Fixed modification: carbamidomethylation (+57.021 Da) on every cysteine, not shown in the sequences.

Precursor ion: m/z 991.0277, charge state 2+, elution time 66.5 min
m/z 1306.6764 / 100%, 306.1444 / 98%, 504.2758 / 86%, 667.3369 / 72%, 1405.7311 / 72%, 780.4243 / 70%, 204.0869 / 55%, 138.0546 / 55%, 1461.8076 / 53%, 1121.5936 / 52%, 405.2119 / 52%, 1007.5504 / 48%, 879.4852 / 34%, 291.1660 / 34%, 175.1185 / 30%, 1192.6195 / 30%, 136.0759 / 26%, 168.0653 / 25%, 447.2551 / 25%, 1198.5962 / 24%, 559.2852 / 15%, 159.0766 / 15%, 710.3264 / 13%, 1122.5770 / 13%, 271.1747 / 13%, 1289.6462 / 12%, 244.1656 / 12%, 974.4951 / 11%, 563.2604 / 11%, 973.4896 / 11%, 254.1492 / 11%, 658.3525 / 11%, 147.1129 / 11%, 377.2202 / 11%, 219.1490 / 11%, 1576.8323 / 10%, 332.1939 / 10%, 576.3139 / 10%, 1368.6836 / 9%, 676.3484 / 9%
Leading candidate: SAFVK[Carbamyl]VNANGAVLYGGVGSK
Posterior probability: 90%
PTMs: carbamylation on K5; Formula: C88H141N25O27; Monoisotopic mass: 1980.0429 Da; Error: -1.0 ppm; Share of listed intensity explained: 72%; Cleavages seen: 15 of 19; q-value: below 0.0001; Measured neutral mass: 1980.041 Da; Stretches of unproven order: S1-A2, G10-A11, G16-V17, G18-S19
Fragment assignments: 136.08: Y immonium, 147.11: y(1), 159.08: b(2), 271.17: internal-VK[Carbamyl], 291.17: y(3), 306.14: b(3), 377.22: a(4), 405.21: b(4), 447.26: y(5), 504.28: y(6), 559.29: b(5)-NH3, 576.31: b(5), 658.35: b(6)-NH3, 667.34: y(7), 780.42: y(8), 879.49: y(9), 974.50: b(9), 1007.55: y(11), 1121.59: y(12), 1192.62: y(13), 1289.65: y(14)-NH3, 1306.68: y(14), 1405.73: y(15), 1576.83: y(16)

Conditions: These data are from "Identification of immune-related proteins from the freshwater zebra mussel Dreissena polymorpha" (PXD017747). organism=Dreissena polymorpha. The protease here was trypsin. The data come from Q Exactive HF.